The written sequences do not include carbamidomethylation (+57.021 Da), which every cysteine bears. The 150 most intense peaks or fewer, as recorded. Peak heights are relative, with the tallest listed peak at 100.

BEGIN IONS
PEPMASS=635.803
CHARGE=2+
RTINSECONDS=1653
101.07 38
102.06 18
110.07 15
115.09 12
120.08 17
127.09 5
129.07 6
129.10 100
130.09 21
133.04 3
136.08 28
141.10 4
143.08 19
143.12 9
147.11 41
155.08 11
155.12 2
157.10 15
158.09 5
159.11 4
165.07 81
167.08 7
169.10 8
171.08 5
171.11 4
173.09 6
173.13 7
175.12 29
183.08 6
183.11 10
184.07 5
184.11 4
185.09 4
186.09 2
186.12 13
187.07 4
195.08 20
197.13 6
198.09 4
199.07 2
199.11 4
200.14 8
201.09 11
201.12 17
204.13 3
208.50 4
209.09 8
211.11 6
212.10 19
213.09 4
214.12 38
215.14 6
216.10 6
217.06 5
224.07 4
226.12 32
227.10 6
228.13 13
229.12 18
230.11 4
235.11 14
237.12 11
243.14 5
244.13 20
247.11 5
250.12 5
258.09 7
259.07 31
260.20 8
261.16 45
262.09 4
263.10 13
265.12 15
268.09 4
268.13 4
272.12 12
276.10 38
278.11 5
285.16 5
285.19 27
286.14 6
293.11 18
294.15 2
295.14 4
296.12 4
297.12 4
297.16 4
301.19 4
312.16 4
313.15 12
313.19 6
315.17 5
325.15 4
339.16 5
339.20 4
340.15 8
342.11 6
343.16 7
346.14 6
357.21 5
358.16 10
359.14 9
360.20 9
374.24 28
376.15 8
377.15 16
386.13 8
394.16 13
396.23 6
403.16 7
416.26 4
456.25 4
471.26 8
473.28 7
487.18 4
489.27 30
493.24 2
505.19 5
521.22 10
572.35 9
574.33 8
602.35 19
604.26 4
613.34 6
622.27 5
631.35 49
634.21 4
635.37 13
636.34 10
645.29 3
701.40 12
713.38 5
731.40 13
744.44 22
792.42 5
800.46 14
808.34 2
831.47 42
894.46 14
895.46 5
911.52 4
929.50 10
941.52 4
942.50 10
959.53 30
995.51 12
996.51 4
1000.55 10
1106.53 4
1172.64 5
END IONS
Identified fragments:
101.07 → Imm-Q
102.06 → Imm-E
129.10 → y1-H2O
130.09 → y1-NH3
136.08 → Imm-Y
147.11 → y1
212.10 → b2-CH4SO
244.13 → y2-NH3
258.09 → b2-H2O
259.07 → b2-NH3
261.16 → y2
276.10 → b2
313.15 → b3-CH4SO
340.15 → internal EID-H2O
343.16 → internal DLN
357.21 → y3-NH3
358.16 → internal EID
359.14 → b3-H2O
374.24 → y3
376.15 → internal TYE-H2O
377.15 → b3
394.16 → internal TYE
471.26 → y4-H2O
489.27 → y4
521.22 → internal YEID
602.35 → y5
713.38 → y6-H2O
731.40 → y6
894.46 → y7
895.46 → y7 isotope
995.51 → y8
996.51 → y8 isotope
1106.53 → y9-NH3
Best candidate: M[Oxidation]QTYEIDLNK (99%)
PTMs: oxidation on M1 | Molecular formula: C54H87N13O20S | Theoretical neutral mass: 1269.5911 Da | Cleavages seen: 8 of 9 | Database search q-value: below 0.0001 | Protein match: Succinate dehydrogenase [ubiquinone] iron-sulfur subunit, mitochondrial (SDHB, A0ABI7ZAK4) | Position in protein: 59-68 | Species: Felis catus
Likely interfering peptide: VGGVQSLGGTGALR, 2+, precursor 636.35. Ions: b2 157.10, y1 175.12, b3 214.12, b4 313.19, y4 416.26, y6 574.33, y7 631.35, y8 744.44, y9 831.47, y10 959.53, y13 1172.64

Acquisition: Species of origin: Felis catus. Experimental condition: material: brain tissue; health: healthy. Digestion was done with trypsin. How were the spectra acquired? On Q Exactive HF, using HCD.